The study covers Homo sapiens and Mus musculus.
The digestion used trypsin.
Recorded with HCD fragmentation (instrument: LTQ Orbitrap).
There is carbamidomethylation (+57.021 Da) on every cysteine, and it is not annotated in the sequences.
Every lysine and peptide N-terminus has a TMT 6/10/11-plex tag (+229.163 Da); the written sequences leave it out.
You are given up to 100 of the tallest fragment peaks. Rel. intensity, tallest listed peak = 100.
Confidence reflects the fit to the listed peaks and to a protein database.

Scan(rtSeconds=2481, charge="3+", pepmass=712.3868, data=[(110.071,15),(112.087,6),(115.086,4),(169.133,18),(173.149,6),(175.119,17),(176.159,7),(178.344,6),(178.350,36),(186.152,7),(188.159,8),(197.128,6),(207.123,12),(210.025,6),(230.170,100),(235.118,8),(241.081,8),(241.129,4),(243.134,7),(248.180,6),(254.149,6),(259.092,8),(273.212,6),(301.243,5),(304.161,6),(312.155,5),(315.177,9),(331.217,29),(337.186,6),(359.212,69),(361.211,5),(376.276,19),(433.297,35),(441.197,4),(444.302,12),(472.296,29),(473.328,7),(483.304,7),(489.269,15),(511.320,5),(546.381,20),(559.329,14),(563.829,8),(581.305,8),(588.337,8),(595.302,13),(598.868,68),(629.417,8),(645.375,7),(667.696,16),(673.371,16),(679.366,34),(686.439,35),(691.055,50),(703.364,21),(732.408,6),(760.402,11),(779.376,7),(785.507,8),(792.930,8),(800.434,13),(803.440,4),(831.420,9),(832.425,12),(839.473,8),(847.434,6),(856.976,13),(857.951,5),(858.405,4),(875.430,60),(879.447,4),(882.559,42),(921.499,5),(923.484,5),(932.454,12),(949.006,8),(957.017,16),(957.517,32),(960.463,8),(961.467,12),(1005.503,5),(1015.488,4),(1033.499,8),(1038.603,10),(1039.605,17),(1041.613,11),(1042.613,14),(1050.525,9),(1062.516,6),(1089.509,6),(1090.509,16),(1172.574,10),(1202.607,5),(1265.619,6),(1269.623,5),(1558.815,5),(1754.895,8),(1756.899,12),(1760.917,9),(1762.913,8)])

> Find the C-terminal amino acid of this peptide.
Lysine, written K.

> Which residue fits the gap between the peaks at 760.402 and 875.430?
They sit 115.028 apart, and that matches aspartate (D) (residue mass 115.027).

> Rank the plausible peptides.
EISNSDGTRPVGM(+15.99)LGK - 99%

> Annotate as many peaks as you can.
y1 (376.276), y2 (433.297), y3 (546.381), b1 (359.212), b2 (472.296), b3 (559.329), b4 (673.371), b5 (760.402), b6 (875.430), b7 (932.454), b8 (1033.499), b9²⁺ (595.302), y4-CH4SO (629.417), y5-CH4SO (686.439), y6-CH4SO (785.507), y7-CH4SO (882.559), y13-H2O (1558.815), b6-NH3 (858.405), b8-H2O (1015.488), b9-NH3 (1172.574), b10-NH3 (1269.623), a1 (331.217), a2 (444.302), a4 (645.375), a5 (732.408), a6 (847.434), a8 (1005.503), prec-CH4SO³⁺ (691.055), int(PVG) (254.149), int(GTR) (315.177), imm R-NH3 (112.087), whole tag (230.170)

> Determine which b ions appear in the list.
b1, b2, b3, b4, b5, b6, b7, b8 and b9.

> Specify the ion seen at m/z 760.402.
That peak, m/z 760.402, is b5: the first 5 residues (EISNS), charge 1+.

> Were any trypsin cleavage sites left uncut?
No site was missed.